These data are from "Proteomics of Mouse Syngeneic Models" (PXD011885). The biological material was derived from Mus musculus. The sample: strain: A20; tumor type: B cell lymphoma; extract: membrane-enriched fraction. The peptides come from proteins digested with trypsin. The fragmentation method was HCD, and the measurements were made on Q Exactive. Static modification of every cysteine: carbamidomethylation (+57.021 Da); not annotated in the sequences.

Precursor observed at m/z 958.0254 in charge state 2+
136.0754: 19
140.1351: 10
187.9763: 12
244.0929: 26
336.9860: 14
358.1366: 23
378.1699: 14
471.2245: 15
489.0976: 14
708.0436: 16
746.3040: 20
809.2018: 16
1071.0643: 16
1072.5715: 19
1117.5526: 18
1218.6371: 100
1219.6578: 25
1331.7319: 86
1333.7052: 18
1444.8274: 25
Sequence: DQNLLLGAEEGIFILNR, probable
Bond coverage: 5 of 16 | Protein: Mitogen-activated protein kinase kinase kinase kinase 1 (Map4k1, P70218) | Protein positions: 517-533 | Observed mass: 1914.036 Da | Order not shown by the fragments: D1-Q2, G7-R17
Annotation:
1218.6371 → y11
1331.7319 → y12
244.0929 → b2
1444.8274 → y13
358.1366 → b3
1072.5715 → y9-H2O
471.2245 → b4